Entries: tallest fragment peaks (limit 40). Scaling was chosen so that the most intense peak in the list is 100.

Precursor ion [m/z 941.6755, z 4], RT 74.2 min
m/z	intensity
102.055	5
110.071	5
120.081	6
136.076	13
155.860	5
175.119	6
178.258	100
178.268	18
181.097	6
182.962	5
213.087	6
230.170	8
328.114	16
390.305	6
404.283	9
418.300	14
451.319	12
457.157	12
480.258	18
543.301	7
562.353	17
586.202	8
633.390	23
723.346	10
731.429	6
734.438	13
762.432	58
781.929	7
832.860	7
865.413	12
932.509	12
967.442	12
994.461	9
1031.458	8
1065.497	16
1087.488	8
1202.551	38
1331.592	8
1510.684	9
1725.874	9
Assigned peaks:
- 175.12: y1 +R
- 480.26: y4 +FAS
- 723.35: y6 +QD
- 865.41: y8 +AA
- 994.46: y9 +E
- 1065.50: y10 +A
- 1202.55: y11 +H
- 1331.59: y12 +E
- 418.30: b1 +[TMTpro]-L
- 562.35: b3 +SG
- 633.39: b4 +A
- 762.43: b5 +E
- 1510.68: b11
- 390.31: a1
- 734.44: a5
- 213.09: internal-PD
- 328.11: internal-PDD
- 457.16: internal-EPDD
- 586.20: internal-PDDEE
- 102.06: Imm-E
- 110.07: Imm-H
- 120.08: Imm-F
- 136.08: Imm-Y
Best candidate: [TMTpro]-LSGAEPDDEEYQEFEEM[Oxidation]LEHAEAAQDFASR (90%)
Mods: a TMTpro tag on the N-terminus and oxidation on M17
Chemical formula: C154[13C]7H236N38[15N]2O62S
Monoisotopic mass: 3762.6440 Da
Error: +7.7 ppm
Cleavages seen: 13 of 29
From protein: Vacuole membrane protein 1 (Vmp1, Q99KU0)
Neutral mass: 3762.673 Da
Order not fixed by the main ion series: S2-G3, P6-Y11, Q12-L18, Q25-D26, F27-S29

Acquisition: Sample: Mus musculus. Conditions of this sample: material: heart. Protease used: trypsin. Setup: Orbitrap Fusion Lumos, HCD.